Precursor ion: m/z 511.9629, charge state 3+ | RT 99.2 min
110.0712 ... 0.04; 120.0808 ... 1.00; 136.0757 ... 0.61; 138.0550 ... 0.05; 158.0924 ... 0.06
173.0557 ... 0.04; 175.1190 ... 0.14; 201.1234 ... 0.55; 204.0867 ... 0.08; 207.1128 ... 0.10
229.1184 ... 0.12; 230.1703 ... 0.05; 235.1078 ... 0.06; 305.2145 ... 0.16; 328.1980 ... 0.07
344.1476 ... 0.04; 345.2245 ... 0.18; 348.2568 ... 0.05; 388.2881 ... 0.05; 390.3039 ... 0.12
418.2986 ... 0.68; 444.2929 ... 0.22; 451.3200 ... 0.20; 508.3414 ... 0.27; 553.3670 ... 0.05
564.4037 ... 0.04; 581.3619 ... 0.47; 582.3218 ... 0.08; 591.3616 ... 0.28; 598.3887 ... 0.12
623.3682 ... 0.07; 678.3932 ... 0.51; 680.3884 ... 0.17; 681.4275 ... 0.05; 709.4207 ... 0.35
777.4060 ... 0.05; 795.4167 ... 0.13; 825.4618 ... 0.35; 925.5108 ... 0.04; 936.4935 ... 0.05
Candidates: {"[+304.2071]-LYQFSFVGLR": "99%"}
Modifications: a TMTpro tag on the N-terminus
Elemental formula: C68[13C]7H113N15[15N]2O17
Calculated monoisotopic mass: 1532.8676 Da
Intensity explained: 71%
Bonds covered: 8 of 9
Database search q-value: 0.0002
Fragment annotation:
120.0808: immonium F
136.0757: immonium Y
158.0924: y1-NH3
175.1190: y1
207.1128: internal-FS-CO
235.1078: internal-FS
305.2145: tag ion
328.1980: y3-NH3
345.2245: y3
390.3039: a1
418.2986: b1
444.2929: y4
553.3670: a2
581.3619: b2
591.3616: y5
678.3932: y6
681.4275: a3
709.4207: b3
825.4618: y7
925.5108: b5-H2O
936.4935: y8-NH3

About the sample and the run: The sample was taken from Rattus norvegicus. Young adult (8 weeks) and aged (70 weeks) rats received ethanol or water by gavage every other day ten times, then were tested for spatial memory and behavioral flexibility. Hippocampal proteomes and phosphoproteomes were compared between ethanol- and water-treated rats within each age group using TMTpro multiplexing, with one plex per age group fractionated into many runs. Conditions of this sample: material: hippocampus; time: young adult (8 weeks old at start); tmt mix: ethanol gavage and water gavage rats; fraction: 1. Digestion protease: trypsin. Data were collected on Q Exactive HF.